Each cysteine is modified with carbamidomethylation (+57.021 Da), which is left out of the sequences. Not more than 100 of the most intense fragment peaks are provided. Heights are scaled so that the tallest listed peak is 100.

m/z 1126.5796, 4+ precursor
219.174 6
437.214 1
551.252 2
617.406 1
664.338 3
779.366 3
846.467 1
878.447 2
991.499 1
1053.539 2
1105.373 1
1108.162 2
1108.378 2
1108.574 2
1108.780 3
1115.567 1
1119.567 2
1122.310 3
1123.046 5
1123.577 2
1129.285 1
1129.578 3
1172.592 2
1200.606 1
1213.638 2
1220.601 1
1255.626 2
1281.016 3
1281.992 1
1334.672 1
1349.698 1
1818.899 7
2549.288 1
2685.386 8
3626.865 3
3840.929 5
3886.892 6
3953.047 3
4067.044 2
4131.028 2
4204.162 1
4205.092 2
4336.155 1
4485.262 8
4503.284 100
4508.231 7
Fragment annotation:
617.41	y5
846.47	y7
1818.90	y16
3953.05	y35
4067.04	y36
4204.16	y37
437.21	b4
551.25	b5
664.34	b6
779.37	b7
878.45	b8
2685.39	b24
3886.89	b35
4131.03	b37
1334.67	b24-NH3²⁺
1122.31	precursor-NH3⁴⁺
4503.28	precursor
Peptide call: LGEHNIDVLEGNE[+14.0157]QFINAAK[+14.0157]IITHPNFNGNTLDNDIMLIK - outside chance, 15%; else LGEHNIDVLE[+14.0157]GNEQFINAAK[+14.0157]IITHPNFNGNTLDNDIMLIK - outside chance, 15%; else anything else - favoured, 70%
Localization is not certain.
Observed mass: 4502.289 Da

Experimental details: The biological source of the sample is Homo sapiens. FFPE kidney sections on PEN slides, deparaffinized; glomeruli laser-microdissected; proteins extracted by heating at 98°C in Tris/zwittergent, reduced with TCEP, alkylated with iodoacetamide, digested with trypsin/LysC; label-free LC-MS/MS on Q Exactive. Experimental condition: material: kidney glomeruli (laser-microdissected, FFPE biopsy); clinical group: primary focal segmental glomerulosclerosis. Protein cleavage by trypsin. Mass spectrometer used: Q Exactive.